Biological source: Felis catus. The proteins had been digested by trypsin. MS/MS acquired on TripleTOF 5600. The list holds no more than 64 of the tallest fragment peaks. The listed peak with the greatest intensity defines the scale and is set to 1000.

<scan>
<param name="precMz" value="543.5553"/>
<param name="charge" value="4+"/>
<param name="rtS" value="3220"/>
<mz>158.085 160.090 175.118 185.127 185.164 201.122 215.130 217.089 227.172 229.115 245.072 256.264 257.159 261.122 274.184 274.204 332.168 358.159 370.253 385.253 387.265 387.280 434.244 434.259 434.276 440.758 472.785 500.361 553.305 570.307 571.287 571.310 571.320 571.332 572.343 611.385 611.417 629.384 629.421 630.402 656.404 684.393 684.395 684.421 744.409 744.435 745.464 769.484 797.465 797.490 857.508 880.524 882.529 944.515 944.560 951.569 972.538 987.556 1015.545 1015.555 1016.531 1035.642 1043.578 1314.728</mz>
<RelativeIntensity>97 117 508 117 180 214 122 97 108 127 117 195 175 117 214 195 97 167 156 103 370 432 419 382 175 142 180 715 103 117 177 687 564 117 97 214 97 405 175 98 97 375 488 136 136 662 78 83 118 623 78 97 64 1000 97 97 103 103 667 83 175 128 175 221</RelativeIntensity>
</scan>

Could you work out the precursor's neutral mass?
2170.192 Da = 4 × (m/z − 1.00728).

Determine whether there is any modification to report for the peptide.
Yes, namely an iTRAQ 8-plex tag on the N-terminus and oxidation on M5.

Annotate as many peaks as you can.
mz,ion
175.12,y1
185.13,int(AL)
257.16,y2-NH3
274.18,y2
358.16,int(LDE)
387.27,y3
434.26,b1
500.36,y4
553.31,b2-H2O
571.31,b2
611.39,y5-H2O
656.40,a3
684.40,b3
744.41,y13++
744.44,y6
769.48,a4
797.49,b4
857.51,y7
880.52,b5-CH4SO
944.52,b5
972.54,y8
987.56,a6
1015.56,b6
1043.58,y9
1314.73,b9

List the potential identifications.
(itraq8)-EHLLM(ox)ALADLDELLVR
How sure: very high, 99%
Could also be: none close